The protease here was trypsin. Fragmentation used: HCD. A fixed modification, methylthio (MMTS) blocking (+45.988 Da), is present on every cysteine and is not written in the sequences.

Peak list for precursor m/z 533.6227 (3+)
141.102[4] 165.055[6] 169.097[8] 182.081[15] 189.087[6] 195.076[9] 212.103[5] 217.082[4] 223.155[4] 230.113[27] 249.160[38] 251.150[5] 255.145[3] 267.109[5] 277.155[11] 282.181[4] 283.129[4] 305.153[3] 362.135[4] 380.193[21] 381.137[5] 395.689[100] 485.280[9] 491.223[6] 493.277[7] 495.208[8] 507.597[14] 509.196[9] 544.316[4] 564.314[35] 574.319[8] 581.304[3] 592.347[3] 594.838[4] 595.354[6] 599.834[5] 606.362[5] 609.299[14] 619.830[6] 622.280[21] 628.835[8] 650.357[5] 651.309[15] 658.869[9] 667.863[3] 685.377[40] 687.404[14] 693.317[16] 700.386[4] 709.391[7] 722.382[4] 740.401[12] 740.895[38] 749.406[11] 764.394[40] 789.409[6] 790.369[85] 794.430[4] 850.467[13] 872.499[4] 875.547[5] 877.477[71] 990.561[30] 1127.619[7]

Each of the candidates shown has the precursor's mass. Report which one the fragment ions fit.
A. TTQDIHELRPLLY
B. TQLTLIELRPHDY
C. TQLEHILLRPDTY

TQLEHILLRPDTY, candidate C.

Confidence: very strong
Interpreted peaks:
m/z 182.081: y1
m/z 189.087: DT-CO internal
m/z 212.103: b2-H2O
m/z 217.082: DT internal
m/z 223.155: HI-CO internal
m/z 230.113: b2
m/z 251.150: HI internal
m/z 267.109: EH internal
m/z 283.129: y2
m/z 305.153: b5(2+)
m/z 380.193: LEH internal
m/z 493.277: LEHI internal
m/z 495.208: y4
m/z 544.316: b9-NH3(2+)
m/z 564.314: y9(2+)
m/z 581.304: a5
m/z 592.347: b10-H2O(2+)
m/z 609.299: b5
m/z 619.830: y10-H2O(2+)
m/z 628.835: y10(2+)
m/z 650.357: b11-NH3(2+)
m/z 651.309: y5
m/z 658.869: b11(2+)
m/z 685.377: y11(2+)
m/z 700.386: b12-H2O(2+)
m/z 709.391: b12(2+)
m/z 722.382: b6
m/z 740.401: y12-H2O(2+)
m/z 740.895: y12-NH3(2+)
m/z 749.406: y12(2+)
m/z 764.394: y6
m/z 877.477: y7
m/z 990.561: y8
m/z 1127.619: y9